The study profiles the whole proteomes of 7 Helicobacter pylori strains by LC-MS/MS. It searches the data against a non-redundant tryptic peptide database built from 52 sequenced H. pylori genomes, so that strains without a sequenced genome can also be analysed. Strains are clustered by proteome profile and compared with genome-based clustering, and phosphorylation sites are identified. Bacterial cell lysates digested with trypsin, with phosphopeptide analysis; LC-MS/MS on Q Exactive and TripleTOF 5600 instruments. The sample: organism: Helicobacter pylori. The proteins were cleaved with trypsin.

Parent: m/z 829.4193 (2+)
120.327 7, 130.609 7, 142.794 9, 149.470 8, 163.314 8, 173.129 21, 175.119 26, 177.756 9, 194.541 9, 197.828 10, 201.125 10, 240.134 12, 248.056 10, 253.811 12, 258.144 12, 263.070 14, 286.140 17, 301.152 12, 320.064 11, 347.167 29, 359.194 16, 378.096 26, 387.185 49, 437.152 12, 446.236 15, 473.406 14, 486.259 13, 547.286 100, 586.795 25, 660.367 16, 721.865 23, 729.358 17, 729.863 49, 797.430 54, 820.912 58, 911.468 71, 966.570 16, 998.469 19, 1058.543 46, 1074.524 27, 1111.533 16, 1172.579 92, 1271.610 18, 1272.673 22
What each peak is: {"175.119": "y1", "347.167": "y3", "446.236": "y4", "547.286": "y5", "660.367": "y6", "797.430": "y7", "911.468": "y8", "1058.543": "y9", "1172.579": "y10", "586.795": "y10^2", "729.358": "y13^2", "201.125": "b2", "258.144": "b3", "387.185": "b4", "486.259": "b5", "998.469": "b9", "240.134": "b3-18", "173.129": "a2", "359.194": "a4", "820.912": "precursor-17^2", "286.140": "int(GEV)"}
Top hit: VTGEVNFNHLTVGDR (prob. 99%)
Molecular formula: C71H112N22O24; Error: +1.2 ppm; Explained intensity: 67%; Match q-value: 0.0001